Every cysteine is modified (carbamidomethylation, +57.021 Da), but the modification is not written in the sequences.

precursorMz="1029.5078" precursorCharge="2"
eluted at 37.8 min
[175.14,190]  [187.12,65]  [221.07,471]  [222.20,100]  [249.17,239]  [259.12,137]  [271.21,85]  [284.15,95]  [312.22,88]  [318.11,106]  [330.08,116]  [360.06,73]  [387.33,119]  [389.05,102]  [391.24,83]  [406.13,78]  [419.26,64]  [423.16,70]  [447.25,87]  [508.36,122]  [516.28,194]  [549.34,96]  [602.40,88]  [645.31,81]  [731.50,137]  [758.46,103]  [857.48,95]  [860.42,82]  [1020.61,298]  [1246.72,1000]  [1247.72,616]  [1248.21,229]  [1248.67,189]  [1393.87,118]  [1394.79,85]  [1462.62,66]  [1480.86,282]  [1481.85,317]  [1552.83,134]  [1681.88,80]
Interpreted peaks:
* 175.14 = y1+
* 221.07 = a2+
* 249.17 = b2+
* 271.21 = y2-NH3+
* 360.06 = b3-H2O+
* 387.33 = y3+
* 516.28 = y4+
* 645.31 = y5+
* 758.46 = y6+
* 857.48 = y7+
* 1020.61 = y8+
* 1246.72 = y10+
* 1247.72 = y10+ 13C
* 1393.87 = y11+
* 1394.79 = y11+ 13C
* 1462.62 = y12-H2O+
* 1480.86 = y12+
* 1481.85 = y12+ 13C
Matches:
* TFEEASFPEYVLEEVLR (confidence 0.99)
Modifications: none
Elemental formula: C95H140N20O31
Mass error: +0.8 ppm
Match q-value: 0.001
Species: Chlamydomonas reinhardtii
Precursor neutral mass: 2057.001 Da
Order not shown by the fragments: T1-F2, E3-A5, P8-E9, V15-L16

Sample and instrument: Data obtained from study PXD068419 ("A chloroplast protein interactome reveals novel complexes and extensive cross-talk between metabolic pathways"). The sample comes from Chlamydomonas reinhardtii. Recorded for this sample: material: cells; genotype: expressing Venus-3xFLAG-tagged chloroplast protein; treatment: anti-FLAG affinity purification; medium: TP medium, air bubbling, 150 umol photons m-2 s-1 light; extract: FLAG pull-down eluate, in-gel tryptic digest. Protease used: trypsin. Instrument = Orbitrap Fusion Lumos. Fragments were measured at unit resolution, so match them within 0.5 m/z.